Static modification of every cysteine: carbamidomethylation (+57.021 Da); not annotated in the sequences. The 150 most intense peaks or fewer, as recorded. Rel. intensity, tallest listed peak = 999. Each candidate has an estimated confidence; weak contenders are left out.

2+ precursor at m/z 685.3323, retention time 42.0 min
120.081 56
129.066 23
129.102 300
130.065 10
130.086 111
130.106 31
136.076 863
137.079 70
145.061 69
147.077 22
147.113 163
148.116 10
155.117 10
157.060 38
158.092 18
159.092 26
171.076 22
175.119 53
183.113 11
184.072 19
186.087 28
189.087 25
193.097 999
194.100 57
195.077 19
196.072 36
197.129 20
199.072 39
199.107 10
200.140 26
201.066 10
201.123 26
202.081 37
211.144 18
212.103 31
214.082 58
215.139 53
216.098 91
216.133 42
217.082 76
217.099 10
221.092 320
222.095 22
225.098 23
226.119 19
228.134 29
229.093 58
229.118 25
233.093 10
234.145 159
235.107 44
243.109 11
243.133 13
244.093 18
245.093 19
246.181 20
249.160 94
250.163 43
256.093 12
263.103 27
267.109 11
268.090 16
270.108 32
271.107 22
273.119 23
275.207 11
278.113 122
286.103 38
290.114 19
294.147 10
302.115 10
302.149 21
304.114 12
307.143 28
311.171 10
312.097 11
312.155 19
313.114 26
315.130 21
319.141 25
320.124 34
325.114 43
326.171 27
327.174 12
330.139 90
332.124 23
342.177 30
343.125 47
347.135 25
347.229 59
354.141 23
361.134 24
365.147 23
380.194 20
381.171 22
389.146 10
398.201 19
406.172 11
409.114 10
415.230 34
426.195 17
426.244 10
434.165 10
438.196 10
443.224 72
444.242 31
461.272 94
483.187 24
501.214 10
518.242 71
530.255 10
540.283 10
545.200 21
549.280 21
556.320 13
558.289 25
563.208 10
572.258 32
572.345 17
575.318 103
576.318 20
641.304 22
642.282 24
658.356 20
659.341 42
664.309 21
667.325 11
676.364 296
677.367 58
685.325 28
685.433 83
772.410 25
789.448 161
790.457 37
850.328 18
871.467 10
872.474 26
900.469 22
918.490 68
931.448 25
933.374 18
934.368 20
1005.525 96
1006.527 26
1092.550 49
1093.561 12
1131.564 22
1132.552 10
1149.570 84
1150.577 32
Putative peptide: GYGSSEITNNLSK (very high)
PTMs: none
Monoisotopic mass: 1368.6521 Da
Precursor error: -1.5 ppm
Explained intensity: 72%
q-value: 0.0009
Specificity: one end was not made by the enzyme
Order not shown by the fragments: G1-Y2
Annotation: 129.10 y1-H2O; 130.09 y1-NH3; 130.11 y1-H2O M+1; 136.08 imm(Y); 137.08 imm(Y) M+1; 145.06 internal-GS; 147.11 y1; 148.12 y1 M+1; 183.11 internal-LS-H2O; 189.09 internal-SE-CO; 193.10 a2; 194.10 a2 M+1; 197.13 internal-IT-H2O; 199.07 internal-SE-H2O; 200.14 internal-NL-CO; 201.12 internal-LS; 215.14 internal-IT; 216.10 internal-TN; 216.13 y2-H2O; 217.08 internal-SE; 217.10 internal-TN M+1; 221.09 b2; 222.10 b2 M+1; 228.13 internal-NL; 229.09 internal-NN; 234.15 y2; 243.13 internal-EI; 278.11 b3; 286.10 internal-SSE-H2O; 304.11 internal-SSE; 330.14 internal-TNN; 342.18 internal-NNL; 347.14 b4-H2O; 347.23 y3; 361.13 internal-GSSE; 365.15 b4; 434.17 b5-H2O; 443.22 internal-ITNN; 444.24 y4-NH3; 461.27 y4; 558.29 y5-NH3; 563.21 b6-H2O; 575.32 y5; 576.32 y5 M+1; 658.36 y6-H2O; 659.34 y6-NH3; 676.36 y6; 677.37 y6 M+1; 789.45 y7; 790.46 y7 M+1; 918.49 y8; 1005.53 y9; 1006.53 y9 M+1; 1092.55 y10; 1093.56 y10 M+1; 1131.56 y11-H2O; 1132.55 y11-NH3; 1149.57 y11; 1150.58 y11 M+1

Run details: For digestion, trypsin was used. For these measurements the instrument was Q Exactive.